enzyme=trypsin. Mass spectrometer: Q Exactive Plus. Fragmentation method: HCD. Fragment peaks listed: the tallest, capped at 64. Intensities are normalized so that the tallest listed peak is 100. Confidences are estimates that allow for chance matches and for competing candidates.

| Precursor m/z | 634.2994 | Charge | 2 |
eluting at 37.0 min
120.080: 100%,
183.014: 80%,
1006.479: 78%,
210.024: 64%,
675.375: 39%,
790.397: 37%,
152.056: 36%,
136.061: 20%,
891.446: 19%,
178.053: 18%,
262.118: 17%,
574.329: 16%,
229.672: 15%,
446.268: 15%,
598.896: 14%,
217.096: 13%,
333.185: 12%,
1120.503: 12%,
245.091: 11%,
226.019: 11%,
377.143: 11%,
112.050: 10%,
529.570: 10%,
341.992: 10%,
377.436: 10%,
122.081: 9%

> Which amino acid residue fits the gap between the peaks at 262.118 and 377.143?
It works out to 115.025, which fits aspartate (D) (residue mass 115.027).

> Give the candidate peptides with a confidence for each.
FNDTDTQISAR
Posterior probability: 99%

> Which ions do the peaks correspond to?
120.080 -> imm(F), 245.091 -> b2-NH3, 262.118 -> b2, 333.185 -> y3, 377.143 -> b3, 446.268 -> y4, 574.329 -> y5, 675.375 -> y6, 790.397 -> y7, 891.446 -> y8, 1006.479 -> y9, 1120.503 -> y10